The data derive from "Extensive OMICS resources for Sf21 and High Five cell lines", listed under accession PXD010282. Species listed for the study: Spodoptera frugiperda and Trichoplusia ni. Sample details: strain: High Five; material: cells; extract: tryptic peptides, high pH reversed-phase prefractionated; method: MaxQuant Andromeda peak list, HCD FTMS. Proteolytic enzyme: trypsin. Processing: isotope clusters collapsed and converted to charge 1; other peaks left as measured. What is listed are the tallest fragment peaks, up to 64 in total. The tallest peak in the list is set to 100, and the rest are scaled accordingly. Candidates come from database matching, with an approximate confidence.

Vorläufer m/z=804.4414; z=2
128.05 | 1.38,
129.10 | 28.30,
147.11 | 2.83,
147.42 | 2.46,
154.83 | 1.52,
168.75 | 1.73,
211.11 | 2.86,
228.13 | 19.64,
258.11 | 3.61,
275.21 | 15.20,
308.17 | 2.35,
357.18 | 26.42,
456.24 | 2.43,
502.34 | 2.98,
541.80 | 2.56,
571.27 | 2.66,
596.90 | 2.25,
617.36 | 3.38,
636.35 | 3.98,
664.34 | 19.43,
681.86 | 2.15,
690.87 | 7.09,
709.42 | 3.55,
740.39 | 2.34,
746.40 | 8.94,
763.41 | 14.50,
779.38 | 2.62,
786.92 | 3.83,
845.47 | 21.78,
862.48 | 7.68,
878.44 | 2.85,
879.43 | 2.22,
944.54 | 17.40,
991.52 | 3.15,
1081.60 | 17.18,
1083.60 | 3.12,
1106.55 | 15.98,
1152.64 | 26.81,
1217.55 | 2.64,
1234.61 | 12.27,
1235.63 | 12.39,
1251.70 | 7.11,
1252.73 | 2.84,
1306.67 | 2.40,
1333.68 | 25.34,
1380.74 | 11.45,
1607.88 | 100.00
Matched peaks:
y(1)-H2O 129.10
y(1) 147.11
b(2)-NH3 211.11
b(2) 228.13
int QE 258.11
y(2) 275.21
int VAH 308.17
b(3) 357.18
b(4) 456.24
y(4) 502.34
y(5) 617.36
a(6) 636.35
b(6) 664.34
y(12)-H2O++ 681.86
y(12)++ 690.87
y(6) 746.40
b(7) 763.41
y(7) 845.47
b(8) 862.48
y(8) 944.54
b(9) 991.52
y(9) 1081.60
b(10) 1106.55
y(10) 1152.64
b(11) 1234.61
y(11) 1251.70
b(12) 1333.68
y(12) 1380.74
precursor 1607.88
Candidate: VQEVAHVVEDQVKK (confidence 99%)
Chemical formula: C70H118N20O23
Calculated monoisotopic mass: 1606.8679 Da
Error: +0.2 ppm
Backbone bonds with an ion: 12 of 13
Organism: Trichoplusia ni
Neutral mass: 1606.868 Da